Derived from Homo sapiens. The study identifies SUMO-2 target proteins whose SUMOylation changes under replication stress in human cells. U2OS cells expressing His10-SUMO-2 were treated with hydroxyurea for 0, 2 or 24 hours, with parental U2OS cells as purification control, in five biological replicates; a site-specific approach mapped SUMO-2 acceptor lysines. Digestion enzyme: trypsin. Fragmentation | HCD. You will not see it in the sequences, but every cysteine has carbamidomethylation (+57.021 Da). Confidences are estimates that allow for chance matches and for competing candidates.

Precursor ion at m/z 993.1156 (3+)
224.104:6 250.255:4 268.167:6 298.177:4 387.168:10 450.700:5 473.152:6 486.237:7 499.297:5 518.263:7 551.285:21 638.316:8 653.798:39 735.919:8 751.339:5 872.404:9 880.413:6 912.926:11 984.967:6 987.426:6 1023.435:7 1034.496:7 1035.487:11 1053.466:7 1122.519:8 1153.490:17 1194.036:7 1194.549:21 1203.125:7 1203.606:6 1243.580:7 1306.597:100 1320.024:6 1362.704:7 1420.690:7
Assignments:
- y5, 551.285
- y6 +S, 638.316
- y8 +SF, 872.404
- y9 +Y, 1035.487
- y10 +S, 1122.519
- y12 +PS, 1306.597
- y12^2+, 653.798
- b4, 387.168
- b5 +V, 486.237
- b10, 1153.490
- y18-H2O^2+, 984.967
- int(PAV), 268.167
- int(LPS), 298.177
- int(PGSYL), 518.263
Top hit: SMPAVMMQNYPGSYLPSSYSFSPYGSK picked at isotope +1 (0.90)
Theoretical neutral mass: 2975.3180 Da; Share of listed intensity explained: 62%; Bonds covered: 9 of 26; Protein match: Zinc finger protein 609 (ZNF609, O15014); Position in protein: 1246-1272; Neutral mass: 2976.325 Da (M+1 peak); Residues whose order the peaks leave open: S1-A4, M6-Y10, P11-L15, P16-S17, S20-F21, P23-K27